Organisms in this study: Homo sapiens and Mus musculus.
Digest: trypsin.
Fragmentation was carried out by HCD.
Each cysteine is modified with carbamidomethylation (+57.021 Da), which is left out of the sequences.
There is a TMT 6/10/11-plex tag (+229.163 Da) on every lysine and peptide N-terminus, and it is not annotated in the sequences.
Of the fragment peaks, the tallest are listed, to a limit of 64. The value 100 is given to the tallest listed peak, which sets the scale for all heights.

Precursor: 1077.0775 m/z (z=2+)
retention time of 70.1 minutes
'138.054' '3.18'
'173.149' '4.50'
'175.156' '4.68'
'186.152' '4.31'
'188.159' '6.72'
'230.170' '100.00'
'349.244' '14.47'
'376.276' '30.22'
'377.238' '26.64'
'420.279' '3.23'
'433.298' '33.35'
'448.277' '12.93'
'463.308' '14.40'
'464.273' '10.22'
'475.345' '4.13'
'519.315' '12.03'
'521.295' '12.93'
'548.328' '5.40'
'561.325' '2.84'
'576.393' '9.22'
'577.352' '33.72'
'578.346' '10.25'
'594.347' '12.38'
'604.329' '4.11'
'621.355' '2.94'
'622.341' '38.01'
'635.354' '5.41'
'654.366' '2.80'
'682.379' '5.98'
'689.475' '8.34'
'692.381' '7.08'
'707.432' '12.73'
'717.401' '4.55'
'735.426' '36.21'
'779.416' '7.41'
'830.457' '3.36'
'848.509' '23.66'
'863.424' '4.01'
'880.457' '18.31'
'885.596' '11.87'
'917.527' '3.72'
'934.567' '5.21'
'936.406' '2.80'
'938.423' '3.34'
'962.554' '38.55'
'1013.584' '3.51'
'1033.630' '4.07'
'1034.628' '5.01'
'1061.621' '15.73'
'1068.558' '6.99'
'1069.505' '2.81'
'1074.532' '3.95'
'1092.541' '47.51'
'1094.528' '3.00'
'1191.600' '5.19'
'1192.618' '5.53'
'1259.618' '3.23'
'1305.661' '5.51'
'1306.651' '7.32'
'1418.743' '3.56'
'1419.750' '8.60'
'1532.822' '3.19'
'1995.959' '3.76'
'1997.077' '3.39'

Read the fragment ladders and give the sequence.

With a charge of 2+, the precursor at m/z 1077.0775 amounts to 2152.140 Da as a neutral molecule.

y ladder from the C-terminus, baseline water + proton = 19.018:
y1 376.276: +357.258 = K(+229.16)
y2 463.308: +87.032 = S
y3 577.352: +114.044 = N
y4 692.381: +115.029 = D
y5 779.416: +87.035 = S
y6 880.457: +101.041 = T
y8 1092.541: +212.084 = a gap, perhaps D + P
y9 1191.600: +99.059 = V
y10 1305.661: +114.061 = N
y11 1418.743: +113.082 = L/I
Whole peptide (MH+) minus the last y ion: 734.40 = residues left unassigned

b series, N-terminal residue first, counted from a proton (1.007):
b1 377.238: +376.231 = F with the terminal +229.16
b2 464.273: +87.035 = S
b3 521.295: +57.022 = G
b4 622.341: +101.046 = T
b5 735.426: +113.085 = L/I
b6 848.509: +113.083 = L/I
b7 962.554: +114.045 = N
b8 1061.621: +99.067 = V

These steps get as far as FSGTLLNV<212.084>TSDNSK, leaving the gaps open. Mass does not tell L from I, so L stands for either.

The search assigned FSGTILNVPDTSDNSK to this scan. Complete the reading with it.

PD accounts for the 212.084 gap (calc. 212.080).
Its calculated mass is 2152.142 Da, and the precursor gives 2152.140.

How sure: 99%
Ions assigned: 230.170 [tag ion] | 1092.541 [y8] | 962.554 [b7] | 622.341 [b4] | 735.426 [b5] | 577.352 [y3] | 376.276 [y1] | 377.238 [b1] | 848.509 [b6] | 880.457 [y6] | 1061.621 [b8] | 349.244 [a1] | 463.308 [y2] | 521.295 [b3] | 707.432 [a5] | 594.347 [a4] | 464.273 [b2] | 779.416 [y5] | 692.381 [y4] | 1068.558 [prec-NH3++] | 1305.661 [y10] | 1191.600 [y9] | 1034.628 [a8 isotope] | 604.329 [b4-H2O] | 1033.630 [a8] | 863.424 [y6-NH3] | 1074.532 [y8-H2O] | 1418.743 [y11]